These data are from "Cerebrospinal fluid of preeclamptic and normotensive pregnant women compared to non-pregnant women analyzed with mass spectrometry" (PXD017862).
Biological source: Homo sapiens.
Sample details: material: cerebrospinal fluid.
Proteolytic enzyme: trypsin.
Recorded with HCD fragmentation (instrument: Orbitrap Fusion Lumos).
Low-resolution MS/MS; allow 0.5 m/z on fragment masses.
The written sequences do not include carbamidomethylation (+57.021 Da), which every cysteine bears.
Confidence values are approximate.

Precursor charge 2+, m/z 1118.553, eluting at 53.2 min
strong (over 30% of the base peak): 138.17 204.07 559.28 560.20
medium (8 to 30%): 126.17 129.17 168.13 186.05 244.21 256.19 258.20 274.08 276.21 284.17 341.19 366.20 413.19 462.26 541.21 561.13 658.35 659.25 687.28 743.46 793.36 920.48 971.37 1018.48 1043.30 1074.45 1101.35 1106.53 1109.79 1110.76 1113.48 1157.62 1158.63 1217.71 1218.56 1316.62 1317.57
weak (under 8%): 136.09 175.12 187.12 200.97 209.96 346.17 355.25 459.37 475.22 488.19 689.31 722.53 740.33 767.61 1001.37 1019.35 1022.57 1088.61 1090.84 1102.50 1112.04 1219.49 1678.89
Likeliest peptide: KLGQ(+0.98)SLDCNAEVYVVPWEK (about even) or KLGQSLDCN(+0.98)AEVYVVPWEK (less likely)
The peaks do not settle the modification site.
Source protein: Kininogen-1 (KNG1, P01042)
Fragment ions for the leading candidate: 129.17: y1-H2O; 136.09: imm Y; 258.20: y2-H2O; 276.21: y2; 462.26: y3; 541.21: y4-H2O; 559.28: y4; 560.20: y4 M+1; 658.35: y5; 743.46: b7; 920.48: y7; 1001.37: y8-H2O; 1088.61: b10; 1109.79: prec-H2O++; 1217.71: b11; 1218.56: b11 M+1; 1316.62: b12; 1317.57: b12 M+1